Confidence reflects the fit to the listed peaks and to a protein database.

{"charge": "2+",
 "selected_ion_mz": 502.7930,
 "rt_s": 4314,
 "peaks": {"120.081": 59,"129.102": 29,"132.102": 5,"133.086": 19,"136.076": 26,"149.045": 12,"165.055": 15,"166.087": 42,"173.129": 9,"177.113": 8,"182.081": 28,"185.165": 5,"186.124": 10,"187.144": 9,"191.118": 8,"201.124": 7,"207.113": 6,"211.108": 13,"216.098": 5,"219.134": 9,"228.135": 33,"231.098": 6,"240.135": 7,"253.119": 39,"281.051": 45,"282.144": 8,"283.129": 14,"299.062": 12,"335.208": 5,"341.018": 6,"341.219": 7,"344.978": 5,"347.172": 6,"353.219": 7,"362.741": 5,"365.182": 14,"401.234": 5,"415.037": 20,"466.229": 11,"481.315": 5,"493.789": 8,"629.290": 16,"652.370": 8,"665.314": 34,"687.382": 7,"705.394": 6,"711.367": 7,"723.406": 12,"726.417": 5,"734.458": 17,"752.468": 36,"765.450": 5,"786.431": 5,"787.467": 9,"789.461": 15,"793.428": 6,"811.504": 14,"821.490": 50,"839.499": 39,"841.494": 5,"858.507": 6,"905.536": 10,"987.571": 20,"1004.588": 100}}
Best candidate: (pyro)-QKLKGTLSF
Confidence in the match: 99%
Molecular formula: C47H77N11O13
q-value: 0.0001
Organism: Homo sapiens
Ion assignments: 120.081 is Imm-F, 821.490 is b8-H2O+, 166.087 is y1+, 839.499 is b8+, 253.119 is y2+, 752.468 is b7+, 734.458 is b7-H2O+, 811.504 is a8+, 493.789 is p-H2O++, 652.370 is y6+, 353.219 is b3+, 240.135 is b2+, 765.450 is y7+, 481.315 is b4+, 335.208 is b3-H2O+

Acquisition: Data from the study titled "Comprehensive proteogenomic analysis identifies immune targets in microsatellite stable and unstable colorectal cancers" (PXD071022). The analysed material came from Homo sapiens. The sample: material: primary tumor tissue (colon); clinical group: colorectal adenocarcinoma; extract: HLA class I peptides (W6/32 immunoprecipitation). Sample preparation did not include digestion with a protease. For these measurements the instrument was Orbitrap Ascend.